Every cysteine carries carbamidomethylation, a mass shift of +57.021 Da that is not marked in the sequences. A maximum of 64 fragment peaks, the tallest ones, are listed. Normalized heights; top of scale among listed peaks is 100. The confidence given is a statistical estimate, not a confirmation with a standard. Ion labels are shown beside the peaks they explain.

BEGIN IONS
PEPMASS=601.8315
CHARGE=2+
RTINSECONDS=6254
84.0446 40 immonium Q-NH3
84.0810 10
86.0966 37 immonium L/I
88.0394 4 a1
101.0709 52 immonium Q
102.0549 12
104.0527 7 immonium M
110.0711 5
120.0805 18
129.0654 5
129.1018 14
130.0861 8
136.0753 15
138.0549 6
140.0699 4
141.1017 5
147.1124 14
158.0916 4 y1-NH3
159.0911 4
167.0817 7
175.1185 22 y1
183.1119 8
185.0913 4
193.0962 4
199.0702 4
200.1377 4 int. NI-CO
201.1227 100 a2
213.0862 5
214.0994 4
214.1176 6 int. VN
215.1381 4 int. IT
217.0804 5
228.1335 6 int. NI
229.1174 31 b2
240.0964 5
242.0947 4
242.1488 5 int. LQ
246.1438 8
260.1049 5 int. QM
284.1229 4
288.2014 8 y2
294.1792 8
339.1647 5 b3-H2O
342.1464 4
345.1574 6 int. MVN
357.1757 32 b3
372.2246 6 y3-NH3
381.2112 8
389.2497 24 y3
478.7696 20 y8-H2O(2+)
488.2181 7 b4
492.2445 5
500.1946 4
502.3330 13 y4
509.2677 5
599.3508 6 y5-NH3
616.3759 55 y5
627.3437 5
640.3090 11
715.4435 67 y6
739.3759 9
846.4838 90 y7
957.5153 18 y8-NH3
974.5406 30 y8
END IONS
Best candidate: DLQMVNITLR, probability 0.99
Modifications: none | Formula: C51H91N15O16S | Mass error: -0.4 ppm | Bond coverage: 8 of 9 | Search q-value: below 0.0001 | Taxon: Mytilus edulis | Observed mass: 1201.648 Da
Likely interfering peptide: ETADTDTAEQVMQSFK, 3+, precursor 600.94. Ions: y1 147.1124, y2 294.1792, y3 381.2112, y4 509.2677, y5 640.3090, y6 739.3759

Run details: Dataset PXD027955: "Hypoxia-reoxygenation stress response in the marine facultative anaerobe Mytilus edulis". Species: Mytilus edulis. Sample details: material: digestive gland mitochondria; extract: phosphoprotein enrichment; treatment: normoxic control. Proteins were subjected to digestion with trypsin. Source instrument: Q Exactive.